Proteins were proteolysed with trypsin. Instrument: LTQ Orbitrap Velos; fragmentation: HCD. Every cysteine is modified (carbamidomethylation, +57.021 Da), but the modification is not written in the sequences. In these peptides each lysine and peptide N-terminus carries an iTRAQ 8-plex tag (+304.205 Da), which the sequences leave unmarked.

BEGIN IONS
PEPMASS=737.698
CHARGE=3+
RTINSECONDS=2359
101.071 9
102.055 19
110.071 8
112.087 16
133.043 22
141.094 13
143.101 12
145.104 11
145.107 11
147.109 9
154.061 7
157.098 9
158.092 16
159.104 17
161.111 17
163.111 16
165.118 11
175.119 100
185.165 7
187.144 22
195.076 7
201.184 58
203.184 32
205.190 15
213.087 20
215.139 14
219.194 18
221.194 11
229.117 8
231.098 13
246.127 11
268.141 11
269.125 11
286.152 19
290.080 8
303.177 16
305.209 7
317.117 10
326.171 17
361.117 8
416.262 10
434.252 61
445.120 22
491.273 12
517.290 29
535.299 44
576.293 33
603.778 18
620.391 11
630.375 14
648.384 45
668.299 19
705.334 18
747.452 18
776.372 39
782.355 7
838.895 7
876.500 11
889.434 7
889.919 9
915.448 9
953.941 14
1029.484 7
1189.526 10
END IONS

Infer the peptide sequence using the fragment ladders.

The 3+ precursor at m/z 737.698 corresponds to a neutral mass of 2210.072 Da.

From the C-terminus, the y series, with water plus one proton (19.018) as its origin:
y1 175.119: +156.101 = R
y2 303.177: +128.058 = Q
y3 416.262: +113.085 = L/I
y4 576.293: +160.031 = C(+57.02)
y5 705.334: +129.041 = E
y6 776.372: +71.038 = A
Interval from the last y ion to the full peptide (MH+): 1434.71 = a stretch that the mass alone does not identify

b series from the N-terminal end, starting value H+ (1.007):
b1 434.252: +433.245 = E with the terminal +304.21
b2 535.299: +101.047 = T
b3 648.384: +113.085 = L/I
b4 747.452: +99.068 = V
b5 876.500: +129.048 = E

From b 876.500, y 776.372 and the neutral mass: 559.21 = a stretch that the mass alone does not identify

These singly charged ions give only part of the sequence: ETLVE[559.21]AECLQR. Any L could be I.

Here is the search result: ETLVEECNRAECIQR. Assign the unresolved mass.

559.21: EC(cam)NR, 559.217 by calculation
Total: 2210.073 Da calculated, 2210.072 Da from the precursor.

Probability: 0.99
Fragment annotation: 101.071 Q immonium, 102.055 E immonium, 112.087 R-NH3 immonium, 133.043 C(cam) immonium, 158.092 y_1-NH3, 175.119 y_1, 187.144 int TL-CO, 215.139 int TL, 229.117 int VE, 286.152 y_2-NH3, 290.080 int EC, 303.177 y_2, 305.209 tag ion, 361.117 int AEC, 416.262 y_3, 434.252 b_1, 517.290 b_2-H2O, 535.299 b_2, 576.293 y_4, 603.778 y_9 2+, 620.391 a_3, 630.375 b_3-H2O, 648.384 b_3, 668.299 y_10 2+, 705.334 y_5, 747.452 b_4, 776.372 y_6, 782.355 y_12 2+, 838.895 y_13 2+, 876.500 b_5, 915.448 y_7-NH3, 1029.484 y_8-NH3, 1189.526 y_9-NH3